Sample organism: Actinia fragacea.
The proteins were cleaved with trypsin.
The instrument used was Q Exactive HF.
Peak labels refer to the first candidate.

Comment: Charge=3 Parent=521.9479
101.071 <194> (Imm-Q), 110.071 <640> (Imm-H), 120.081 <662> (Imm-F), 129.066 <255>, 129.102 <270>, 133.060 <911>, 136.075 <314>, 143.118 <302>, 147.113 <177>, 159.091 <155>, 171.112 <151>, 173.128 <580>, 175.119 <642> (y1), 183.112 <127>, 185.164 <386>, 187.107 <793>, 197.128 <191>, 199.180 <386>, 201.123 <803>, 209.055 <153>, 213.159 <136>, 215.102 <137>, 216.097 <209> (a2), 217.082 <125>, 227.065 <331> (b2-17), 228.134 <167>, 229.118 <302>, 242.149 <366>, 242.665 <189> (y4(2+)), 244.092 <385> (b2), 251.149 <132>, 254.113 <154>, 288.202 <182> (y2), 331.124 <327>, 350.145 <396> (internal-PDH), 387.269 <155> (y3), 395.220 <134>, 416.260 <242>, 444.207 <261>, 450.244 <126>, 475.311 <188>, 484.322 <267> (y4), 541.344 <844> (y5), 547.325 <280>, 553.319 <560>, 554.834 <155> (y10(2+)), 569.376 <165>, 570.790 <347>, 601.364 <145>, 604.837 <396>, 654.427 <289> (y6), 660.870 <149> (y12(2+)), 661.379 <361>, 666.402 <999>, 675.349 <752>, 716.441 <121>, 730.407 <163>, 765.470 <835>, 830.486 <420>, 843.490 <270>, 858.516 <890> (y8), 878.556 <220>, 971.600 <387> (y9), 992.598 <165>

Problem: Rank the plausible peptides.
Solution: DQPDHLGFLGPVIR (confidence 0.99)
Further peaks fit a co-eluting peptide: AGIIDTNLVLHQLR (3+), giving b2 129.066, b3 242.149, y3 416.260, y4 553.319, y5 666.402, y6 765.470, y7 878.556, y8 992.598